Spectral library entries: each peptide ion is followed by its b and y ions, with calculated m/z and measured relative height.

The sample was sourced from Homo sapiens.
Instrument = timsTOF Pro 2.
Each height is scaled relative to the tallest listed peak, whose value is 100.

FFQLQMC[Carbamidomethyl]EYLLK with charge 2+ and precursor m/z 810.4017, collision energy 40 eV
260.197 ... 11 = y2+
295.144 ... 62 = b2+
373.281 ... 36 = y3+
423.203 ... 86 = b3+
536.287 ... 12 = b4+
536.344 ... 41 = y4+
664.345 ... 66 = b5+
665.387 ... 100 = y5+
795.386 ... 55 = b6+
825.417 ... 27 = y6+
956.458 ... 15 = y7+
1084.517 ... 50 = y8+
1197.601 ... 11 = y9+
1325.659 ... 65 = y10+

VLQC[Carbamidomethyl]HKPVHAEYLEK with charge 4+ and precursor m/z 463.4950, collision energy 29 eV
276.155 ... 12 = y2+
389.239 ... 29 = y3+
445.224 ... 58 = y7++
481.766 ... 100 = b8++
494.759 ... 31 = y8++
543.285 ... 41 = y9++
552.303 ... 19 = y4+
607.332 ... 17 = y10++
681.345 ... 41 = y5+
752.383 ... 59 = y6+
755.877 ... 26 = y12++
889.441 ... 8 = y7+
988.510 ... 47 = y8+
1085.563 ... 19 = y9+

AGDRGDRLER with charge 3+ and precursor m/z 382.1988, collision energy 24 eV
287.177 ... 30 = y4++
304.162 ... 52 = y2+
344.690 ... 77 = y5++
364.675 ... 68 = b7++
373.201 ... 100 = y6++
400.194 ... 39 = b4+
417.246 ... 45 = y3+
421.217 ... 55 = b8++
457.215 ... 32 = b5+
485.739 ... 43 = b9++
572.242 ... 23 = b6+

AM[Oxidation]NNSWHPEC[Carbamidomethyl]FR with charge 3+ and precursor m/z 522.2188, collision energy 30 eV
322.187 ... 25 = y2+
354.660 ... 7 = y5++
423.190 ... 27 = y6++
482.218 ... 18 = y3+
611.261 ... 25 = y4+
673.788 ... 33 = y10++
708.313 ... 100 = y5+
1031.452 ... 10 = y7+
1118.484 ... 20 = y8+

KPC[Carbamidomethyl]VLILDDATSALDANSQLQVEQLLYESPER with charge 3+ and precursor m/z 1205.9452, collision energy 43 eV
401.214 ... 17 = y3+
488.246 ... 97 = y4+
617.289 ... 56 = y5+
711.422 ... 78 = b6+
780.352 ... 60 = y6+
842.435 ... 33 = b16++
893.436 ... 19 = y7+
909.965 ... 65 = y15++
939.533 ... 70 = b8+
966.987 ... 63 = y16++
1063.544 ... 62 = b20++
1116.561 ... 43 = y19++
1134.579 ... 33 = y9+
1177.107 ... 78 = b22++
1195.595 ... 41 = y21++
1241.628 ... 98 = b23++
1263.622 ... 100 = y10+
1313.677 ... 16 = b12+
1362.200 ... 67 = b25++
1362.690 ... 35 = y11+
1418.742 ... 83 = b26++
1490.749 ... 54 = y12+
1500.273 ... 16 = b27++
1564.795 ... 32 = b28++
1566.291 ... 38 = y28++
1608.311 ... 36 = b29++

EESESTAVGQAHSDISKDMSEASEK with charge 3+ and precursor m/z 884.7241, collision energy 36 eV
259.092 ... 52 = b2+
363.187 ... 48 = y3+
434.225 ... 67 = y4+
562.199 ... 30 = b5+
563.267 ... 12 = y5+
612.792 ... 49 = y11++
650.299 ... 62 = y6+
734.284 ... 29 = b7+
781.340 ... 18 = y7+
782.351 ... 27 = y14++
833.352 ... 12 = b8+
910.410 ... 62 = y17++
959.944 ... 81 = y18++
995.463 ... 69 = y19++
1045.987 ... 31 = y20++
1089.503 ... 51 = y21++
1111.494 ... 70 = y10+
1154.024 ... 100 = y22++
1197.540 ... 60 = y23++
1339.605 ... 12 = y12+
1426.637 ... 74 = y13+